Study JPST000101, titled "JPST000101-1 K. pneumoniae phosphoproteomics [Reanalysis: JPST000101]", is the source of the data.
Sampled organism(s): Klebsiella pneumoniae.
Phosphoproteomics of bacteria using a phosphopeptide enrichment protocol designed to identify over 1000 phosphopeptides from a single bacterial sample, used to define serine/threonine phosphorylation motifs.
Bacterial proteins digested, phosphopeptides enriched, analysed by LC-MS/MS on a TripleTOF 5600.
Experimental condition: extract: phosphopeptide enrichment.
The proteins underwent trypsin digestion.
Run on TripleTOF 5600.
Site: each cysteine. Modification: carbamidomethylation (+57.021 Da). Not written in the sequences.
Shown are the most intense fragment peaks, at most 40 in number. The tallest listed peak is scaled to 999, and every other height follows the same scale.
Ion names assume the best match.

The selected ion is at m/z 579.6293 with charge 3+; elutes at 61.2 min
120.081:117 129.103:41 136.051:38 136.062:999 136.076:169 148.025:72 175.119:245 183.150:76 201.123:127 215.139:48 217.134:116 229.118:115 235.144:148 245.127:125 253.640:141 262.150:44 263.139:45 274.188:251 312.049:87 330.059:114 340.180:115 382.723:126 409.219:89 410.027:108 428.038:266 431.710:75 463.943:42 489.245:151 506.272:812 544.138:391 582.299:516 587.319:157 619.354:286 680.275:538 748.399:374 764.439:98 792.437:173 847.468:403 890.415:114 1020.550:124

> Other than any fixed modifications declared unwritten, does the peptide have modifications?
Reportable modification: yes; phosphorylation on S1.

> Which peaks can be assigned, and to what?
y1 +R 175.119
y2 +S 262.150
y3 +F 409.219
y4 +P 506.272
y4 2+ 253.640
y5 +L 619.354
y6 +E 748.399
y7 +V 847.468
b5 680.275
b7 +PL 890.415
y2-NH3 245.127
y4-NH3 489.245
b5-H3PO4 582.299
b6-H3PO4 2+ 340.180
b7-H3PO4 792.437
b9-H3PO4 1020.550
int(VE-CO) 201.123
int(VE) 229.118
imm F 120.081

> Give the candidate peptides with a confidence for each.
S(ph)ELRNPLVELPFSR
P(correct): 99%

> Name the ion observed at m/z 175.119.
Peak at m/z 175.119, assigned y1: the last residue (R), charge 1+.

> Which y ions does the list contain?
y1, y2, y3, y4, y5, y6 and y7.

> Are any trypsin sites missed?
Yes; the enzyme missed 1, after R4.